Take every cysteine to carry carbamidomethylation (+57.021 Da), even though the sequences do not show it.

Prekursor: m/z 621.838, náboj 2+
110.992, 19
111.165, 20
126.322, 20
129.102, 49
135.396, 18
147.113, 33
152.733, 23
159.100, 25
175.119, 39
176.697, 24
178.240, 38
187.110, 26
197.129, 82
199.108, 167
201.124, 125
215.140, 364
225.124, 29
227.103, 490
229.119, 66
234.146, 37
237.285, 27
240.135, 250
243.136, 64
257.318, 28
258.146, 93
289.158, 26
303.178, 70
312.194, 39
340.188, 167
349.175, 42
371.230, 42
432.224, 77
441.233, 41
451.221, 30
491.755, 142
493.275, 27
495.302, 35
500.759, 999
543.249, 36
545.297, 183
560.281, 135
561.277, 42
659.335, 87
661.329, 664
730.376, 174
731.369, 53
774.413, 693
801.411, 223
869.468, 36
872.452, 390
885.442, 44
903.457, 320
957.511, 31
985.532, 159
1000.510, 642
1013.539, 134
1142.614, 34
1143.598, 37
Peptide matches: {"ASVLAAANPVDSK": "99%"}
Monoisotopic mass: 1241.6616 Da
Backbone bonds with an ion: 9 of 12
Measured neutral mass: 1241.661 Da
Order not fixed by the main ion series: A1-V3, P9-V10
Ion assignments: y_1 = 147.113; y_2 = 234.146; y_3 = 349.175; y_5 = 545.297; y_6 = 659.335; y_7 = 730.376; y_8 = 801.411; y_9 = 872.452; y_10 = 985.532; y_10(2+) = 493.275; b_3 = 258.146; b_4 = 371.230; y_1-H2O = 129.102; b_3-H2O = 240.135; b_6-H2O = 495.302
Looks chimeric with: ELPEITQEGAR/2 at m/z 621.82, with y_1 = 175.119; b_2 = 243.136; y_3 = 303.178; b_3 = 340.188; y_4 = 432.224; y_5 = 560.281; y_6 = 661.329; y_7 = 774.413; y_8 = 903.457; y_9 = 1000.510

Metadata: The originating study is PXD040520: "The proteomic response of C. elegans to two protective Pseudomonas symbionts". Species: Caenorhabditis elegans. Sample conditions: material: whole body; genotype: wild type; treatment: Pseudomonas lurida MYb11; time: 12 h post L4 (young adult); medium: peptone-free medium plates. Enzymatic digestion was performed using trypsin. Measured on Orbitrap Fusion Lumos (HCD).